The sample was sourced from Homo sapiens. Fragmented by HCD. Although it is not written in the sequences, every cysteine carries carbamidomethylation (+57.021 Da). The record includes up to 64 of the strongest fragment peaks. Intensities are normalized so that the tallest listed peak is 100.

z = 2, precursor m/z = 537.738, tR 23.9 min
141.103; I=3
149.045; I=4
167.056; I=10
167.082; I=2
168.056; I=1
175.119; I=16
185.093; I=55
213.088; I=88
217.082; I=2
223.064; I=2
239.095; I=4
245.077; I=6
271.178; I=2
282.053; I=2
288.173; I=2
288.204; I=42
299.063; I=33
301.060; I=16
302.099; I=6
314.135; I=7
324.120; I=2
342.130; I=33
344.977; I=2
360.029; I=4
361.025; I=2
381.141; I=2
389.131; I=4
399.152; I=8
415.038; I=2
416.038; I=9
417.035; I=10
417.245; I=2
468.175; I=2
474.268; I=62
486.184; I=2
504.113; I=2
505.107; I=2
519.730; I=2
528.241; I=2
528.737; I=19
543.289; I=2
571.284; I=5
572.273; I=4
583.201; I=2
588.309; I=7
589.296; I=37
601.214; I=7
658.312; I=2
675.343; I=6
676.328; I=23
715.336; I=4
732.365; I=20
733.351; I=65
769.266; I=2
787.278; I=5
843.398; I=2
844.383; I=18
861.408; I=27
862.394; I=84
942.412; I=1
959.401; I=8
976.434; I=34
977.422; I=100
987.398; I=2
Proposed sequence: PDEGSN[+0.9840]GELR
Conf.: firm
PTMs: deamidation on N6
Formula: C42H67N13O20
Calculated monoisotopic mass: 1073.4625 Da
Explained intensity: 77%
Peak assignments: 977.422 -> y9; 213.088 -> b2; 862.394 -> y8; 733.351 -> y7; 474.268 -> y4; 185.093 -> a2; 288.204 -> y2; 589.296 -> y5; 342.130 -> b3; 676.328 -> y6; 528.737 -> prec-18^2; 844.383 -> y8-18; 175.119 -> y1; 959.401 -> y9-18; 399.152 -> b4; 601.214 -> b6; 314.135 -> a3; 302.099 -> internal-DEG; 245.077 -> internal-DE; 571.284 -> y5-18; 787.278 -> b8; 715.336 -> y7-18; 572.273 -> y5-17; 389.131 -> internal-DEGS; 583.201 -> b6-18; 381.141 -> b4-18; 486.184 -> b5; 271.178 -> y2-17; 468.175 -> b5-18; 658.312 -> y6-18; 417.245 -> y3; 217.082 -> internal-DE-28; 769.266 -> b8-18; 324.120 -> b3-18